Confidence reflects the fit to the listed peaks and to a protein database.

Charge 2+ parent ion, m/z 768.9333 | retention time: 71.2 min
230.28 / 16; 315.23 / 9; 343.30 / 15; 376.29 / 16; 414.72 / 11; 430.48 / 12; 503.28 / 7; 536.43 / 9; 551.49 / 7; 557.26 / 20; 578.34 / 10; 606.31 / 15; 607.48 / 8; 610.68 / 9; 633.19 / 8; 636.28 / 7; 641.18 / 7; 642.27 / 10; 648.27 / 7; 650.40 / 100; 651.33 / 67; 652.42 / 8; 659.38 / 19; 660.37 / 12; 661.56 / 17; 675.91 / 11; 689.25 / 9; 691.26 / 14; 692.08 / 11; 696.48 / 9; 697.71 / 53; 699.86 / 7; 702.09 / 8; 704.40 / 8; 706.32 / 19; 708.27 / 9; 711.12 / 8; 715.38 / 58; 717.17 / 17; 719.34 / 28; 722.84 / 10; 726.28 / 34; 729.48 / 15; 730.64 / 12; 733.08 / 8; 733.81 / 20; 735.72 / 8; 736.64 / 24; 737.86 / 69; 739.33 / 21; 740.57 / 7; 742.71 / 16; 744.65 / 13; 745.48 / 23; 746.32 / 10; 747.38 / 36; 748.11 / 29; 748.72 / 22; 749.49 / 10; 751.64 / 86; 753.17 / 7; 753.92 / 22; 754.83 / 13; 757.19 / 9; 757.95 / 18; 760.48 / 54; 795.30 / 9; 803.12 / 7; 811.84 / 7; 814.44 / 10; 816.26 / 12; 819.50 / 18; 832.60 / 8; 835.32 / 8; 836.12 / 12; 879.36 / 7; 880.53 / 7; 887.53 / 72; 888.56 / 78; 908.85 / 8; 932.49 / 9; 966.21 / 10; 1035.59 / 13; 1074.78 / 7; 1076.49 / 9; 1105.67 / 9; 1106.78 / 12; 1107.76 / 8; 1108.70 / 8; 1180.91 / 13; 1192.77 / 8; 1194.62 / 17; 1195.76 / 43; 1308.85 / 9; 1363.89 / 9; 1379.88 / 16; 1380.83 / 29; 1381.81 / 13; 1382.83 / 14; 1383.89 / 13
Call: [+229.1629]-ISTQLDFASK[+42.0106]R
Probability correct: 99%
Modifications: a TMT 6/10/11-plex tag on the N-terminus and acetylation on K10 | Theoretical neutral mass: 1535.8510 Da | Intensity explained: 15% | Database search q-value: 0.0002 | Order not shown by the fragments: T3-Q4, L5-D6, F7-A8, K10-R11
Marked peaks: 650.40 [y5] | 887.53 [b6] | 659.38 [b4] | 1194.62 [y10] | 343.30 [b1] | 430.48 [b2] | 642.27 [b4-NH3] | 1105.67 [b8] | 315.23 [a1] | 1192.77 [b9]

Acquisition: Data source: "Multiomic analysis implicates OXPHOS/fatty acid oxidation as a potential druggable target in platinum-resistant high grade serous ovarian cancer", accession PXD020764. organism=Homo sapiens. Experimental condition: material: cells; health: high grade serous ovarian cancer; extract: acetyl-lysine peptide enrichment (acetylome); multiplexed conditions: cell line pairs (platinum-sensitive and resistant), carboplatin 8 h, 24 h or vehicle, plus bridge channel. The digesting enzyme was trypsin. The instrument in this experiment was Orbitrap Fusion; ions were fragmented by CID. MS2 resolution: low (0.5 m/z tolerance).